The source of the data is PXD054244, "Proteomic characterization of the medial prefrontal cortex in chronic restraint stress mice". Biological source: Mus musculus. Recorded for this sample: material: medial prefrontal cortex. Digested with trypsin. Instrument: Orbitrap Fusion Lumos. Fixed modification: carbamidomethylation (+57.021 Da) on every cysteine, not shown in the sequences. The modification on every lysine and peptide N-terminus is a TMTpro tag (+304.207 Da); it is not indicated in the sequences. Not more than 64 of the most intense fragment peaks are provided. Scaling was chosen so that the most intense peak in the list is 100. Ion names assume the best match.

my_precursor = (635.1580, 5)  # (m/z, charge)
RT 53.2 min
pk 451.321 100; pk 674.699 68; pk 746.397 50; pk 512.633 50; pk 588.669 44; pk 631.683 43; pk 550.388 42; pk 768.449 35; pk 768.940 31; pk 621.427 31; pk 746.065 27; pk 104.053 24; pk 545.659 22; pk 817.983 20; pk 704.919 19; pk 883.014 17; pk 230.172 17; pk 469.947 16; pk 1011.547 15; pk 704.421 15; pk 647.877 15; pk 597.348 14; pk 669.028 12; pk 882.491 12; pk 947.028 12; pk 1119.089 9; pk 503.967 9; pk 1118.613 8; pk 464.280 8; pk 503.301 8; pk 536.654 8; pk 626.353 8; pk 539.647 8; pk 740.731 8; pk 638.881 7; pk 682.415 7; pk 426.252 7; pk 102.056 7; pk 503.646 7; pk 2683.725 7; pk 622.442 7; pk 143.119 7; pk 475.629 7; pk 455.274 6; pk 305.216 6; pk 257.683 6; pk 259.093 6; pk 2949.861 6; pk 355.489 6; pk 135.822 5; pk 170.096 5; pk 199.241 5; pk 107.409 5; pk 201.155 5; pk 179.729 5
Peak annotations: 102.056 imm. E, 104.053 imm. M, 259.093 int EE, 305.216 intact tag, 451.321 y1, 469.947 b9 3+, 512.633 b10 3+, 545.659 b11 3+, 550.388 y2, 588.669 b12 3+, 597.348 b7 2+, 621.427 y3, 631.683 b13 3+, 638.881 b8-H2O 2+, 647.877 b8 2+, 674.699 b14 3+, 704.421 b9 2+, 704.919 b9 2+ M+1, 746.065 b16 3+, 746.397 b16 3+ M+1, 768.449 b10 2+, 817.983 b11 2+, 882.491 b12 2+, 947.028 b13 2+, 1011.547 b14 2+, 1118.613 b16 2+
Shortlist:
  RPIAQWHTLQVEEEVDAMLAVK | 0.99
PTMs: only the fixed ones
Chemical formula: C130[13C]14H233N33[15N]4O40S
Theoretical neutral mass: 3170.7407 Da
Mass error: +4.1 ppm
Explained intensity: 74%
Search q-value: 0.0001
Observed mass: 3170.754 Da
Order not shown by the fragments: R1-H7, V15-D16, A17-L19